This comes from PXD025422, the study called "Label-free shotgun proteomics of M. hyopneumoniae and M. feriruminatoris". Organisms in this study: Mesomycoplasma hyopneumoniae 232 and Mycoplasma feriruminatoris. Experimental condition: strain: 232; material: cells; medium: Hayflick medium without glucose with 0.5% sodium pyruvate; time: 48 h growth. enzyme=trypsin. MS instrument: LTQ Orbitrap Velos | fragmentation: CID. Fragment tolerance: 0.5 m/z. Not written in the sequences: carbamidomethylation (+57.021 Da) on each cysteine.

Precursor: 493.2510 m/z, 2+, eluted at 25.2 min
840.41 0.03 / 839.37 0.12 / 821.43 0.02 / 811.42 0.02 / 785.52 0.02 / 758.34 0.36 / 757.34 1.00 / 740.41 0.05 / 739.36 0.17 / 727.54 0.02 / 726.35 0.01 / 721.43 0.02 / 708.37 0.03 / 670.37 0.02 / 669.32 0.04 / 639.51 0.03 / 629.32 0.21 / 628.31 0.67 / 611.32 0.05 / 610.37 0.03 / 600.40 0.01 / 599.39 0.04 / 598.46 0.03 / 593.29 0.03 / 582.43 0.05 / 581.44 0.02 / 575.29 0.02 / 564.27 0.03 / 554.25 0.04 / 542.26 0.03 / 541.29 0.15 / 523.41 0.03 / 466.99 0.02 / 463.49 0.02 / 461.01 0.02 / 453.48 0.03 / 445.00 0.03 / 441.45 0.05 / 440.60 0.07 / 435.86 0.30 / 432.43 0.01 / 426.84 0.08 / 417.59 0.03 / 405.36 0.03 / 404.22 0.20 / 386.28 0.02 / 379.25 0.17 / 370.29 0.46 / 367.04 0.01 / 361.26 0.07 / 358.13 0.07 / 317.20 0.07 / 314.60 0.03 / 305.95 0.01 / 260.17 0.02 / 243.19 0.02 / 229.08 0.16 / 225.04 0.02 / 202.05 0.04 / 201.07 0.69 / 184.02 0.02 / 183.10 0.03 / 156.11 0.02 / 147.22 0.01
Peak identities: 260.17 -> y2 +LK; 317.20 -> y3 +G; 404.22 -> y4 +S; 541.29 -> y5 +H; 628.31 -> y6 +S; 314.60 -> y6^2; 757.34 -> y7 +E; 379.25 -> y7^2; 435.86 -> y8^2 +I; 229.08 -> b2 +DI; 358.13 -> b3 +E; 669.32 -> b6 +SHS; 839.37 -> b8 +GL; 610.37 -> y6-H2O; 611.32 -> y6-NH3; 739.36 -> y7-H2O; 370.29 -> y7-H2O^2; 564.27 -> b5-H2O; 201.07 -> a2; 554.25 -> a5; 811.42 -> a8; 405.36 -> y4 13C; 542.26 -> y5 13C; 629.32 -> y6 13C; 670.37 -> b6 13C; 758.34 -> y7 13C; 840.41 -> b8 13C
Rank 1: DIESHSGLK
ID confidence: secure, 99%
Mods: none | Calculated monoisotopic mass: 984.4876 Da | Backbone bonds with an ion: 8 of 8 | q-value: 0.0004 | Species: Mesomycoplasma hyopneumoniae | Measured neutral mass: 984.487 Da | Order not shown by the fragments: none